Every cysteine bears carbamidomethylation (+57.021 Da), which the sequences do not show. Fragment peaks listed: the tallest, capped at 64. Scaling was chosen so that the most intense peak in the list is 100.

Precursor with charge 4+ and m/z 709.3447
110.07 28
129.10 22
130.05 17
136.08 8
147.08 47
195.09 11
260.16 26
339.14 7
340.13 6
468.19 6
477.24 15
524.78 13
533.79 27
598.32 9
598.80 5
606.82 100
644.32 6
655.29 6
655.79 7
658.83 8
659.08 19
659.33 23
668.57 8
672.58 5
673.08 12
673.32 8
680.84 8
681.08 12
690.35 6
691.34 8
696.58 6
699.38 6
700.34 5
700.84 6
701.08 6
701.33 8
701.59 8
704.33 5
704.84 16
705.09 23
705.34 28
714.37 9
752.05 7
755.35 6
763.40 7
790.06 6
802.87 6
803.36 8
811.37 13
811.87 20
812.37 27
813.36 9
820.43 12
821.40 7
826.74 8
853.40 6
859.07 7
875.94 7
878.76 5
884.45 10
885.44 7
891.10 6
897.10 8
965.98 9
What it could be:
* N[Deamidated]SHQNKGHYQNVVDVREEHSSKLQ, leaning, 70%
* NSHQ[Deamidated]NKGHYQNVVDVREEHSSKLQ, doubtful, 15%
Protein match: Semenogelin-2 (SEMG2, Q02383)
Species: Homo sapiens
Peaks accounted for, taking the likeliest candidate:
| m/z | ion |
|---|---|
| 147.08 | y1 |
| 260.16 | y2 |
| 699.38 | y6 |
| 606.82 | y10++ |
| 763.40 | y13++ |
| 820.43 | y14++ |
| 884.45 | y15++ |
| 965.98 | y16++ |
| 658.83 | y22++++ |
| 340.13 | b3 |
| 468.19 | b4 |
| 655.29 | b11++ |
| 811.87 | b14++ |
| 859.07 | b22+++ |
| 130.05 | y1-NH3 |
| 598.32 | y10-NH3++ |
| 875.94 | y15-NH3++ |
| 802.87 | b14-H2O++ |
| 803.36 | b14-NH3++ |
| 704.84 | precursor-H2O++++ |
| 705.09 | precursor-NH3++++ |
| 195.09 | GH internal |
| 110.07 | immonium H |
| 136.08 | immonium Y |
| 659.08 | y22++++ isotope |
| 659.33 | y22++++ 2nd isotope |
| 705.34 | precursor-NH3++++ isotope |

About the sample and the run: organism=Homo sapiens. Sample details: material: ejaculated spermatozoa. Fragment ions were generated by HCD.